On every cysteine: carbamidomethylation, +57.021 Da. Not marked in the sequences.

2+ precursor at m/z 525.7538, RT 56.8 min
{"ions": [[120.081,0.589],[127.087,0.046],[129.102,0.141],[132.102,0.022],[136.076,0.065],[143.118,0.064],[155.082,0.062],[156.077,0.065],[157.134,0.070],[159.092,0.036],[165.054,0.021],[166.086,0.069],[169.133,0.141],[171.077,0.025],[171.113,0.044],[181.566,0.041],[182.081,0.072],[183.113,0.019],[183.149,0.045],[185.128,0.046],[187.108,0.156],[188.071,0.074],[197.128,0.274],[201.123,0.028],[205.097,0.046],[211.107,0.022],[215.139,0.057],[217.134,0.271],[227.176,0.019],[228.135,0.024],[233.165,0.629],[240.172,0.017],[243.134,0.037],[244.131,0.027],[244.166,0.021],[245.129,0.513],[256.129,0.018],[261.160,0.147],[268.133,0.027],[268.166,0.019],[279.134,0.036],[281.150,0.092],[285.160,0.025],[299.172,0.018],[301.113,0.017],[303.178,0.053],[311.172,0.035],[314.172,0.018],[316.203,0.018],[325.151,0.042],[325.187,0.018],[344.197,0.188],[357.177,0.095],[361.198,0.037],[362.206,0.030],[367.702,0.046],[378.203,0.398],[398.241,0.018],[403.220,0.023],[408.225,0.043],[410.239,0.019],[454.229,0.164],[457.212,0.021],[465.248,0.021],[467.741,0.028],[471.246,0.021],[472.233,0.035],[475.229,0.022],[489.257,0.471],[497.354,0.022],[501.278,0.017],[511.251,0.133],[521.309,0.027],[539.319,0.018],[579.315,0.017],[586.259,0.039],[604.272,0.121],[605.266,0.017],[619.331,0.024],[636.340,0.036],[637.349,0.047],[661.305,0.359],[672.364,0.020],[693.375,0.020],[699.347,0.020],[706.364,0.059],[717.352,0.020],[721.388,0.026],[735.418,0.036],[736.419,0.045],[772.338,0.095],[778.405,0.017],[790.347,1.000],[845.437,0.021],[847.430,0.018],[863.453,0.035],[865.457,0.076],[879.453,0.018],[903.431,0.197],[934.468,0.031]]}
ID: FLEGDQRW (0.99)
Mods: none
Share of listed intensity explained: 43%
Bond coverage: 6 of 7
Source protein: Vacuolar protein sorting-associated protein 33B (VPS33B, Q9H267)
Protein positions: 165-172
Residues whose order the peaks leave open: G4-D5
Annotation: y1 +W (205.097) | y2 +R (361.198) | y3 +Q (489.257) | y5 +GD (661.305) | y6 +E (790.347) | y7 +L (903.431) | b2 +FL (261.160) | y3-H2O (471.246) | y3-NH3 (472.233) | y6-H2O (772.338) | a2 (233.165) | a3 (362.206) | int LE-CO (215.139) | int LE (243.134) | int GDQ (301.113) | int GDQR (457.212) | immonium F (120.081) | immonium W (159.092)

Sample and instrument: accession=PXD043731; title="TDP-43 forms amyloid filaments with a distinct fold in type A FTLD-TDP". Sampled organism(s): Homo sapiens. For digestion, chymotrypsin was used. Data were collected with HCD fragmentation on Orbitrap Eclipse.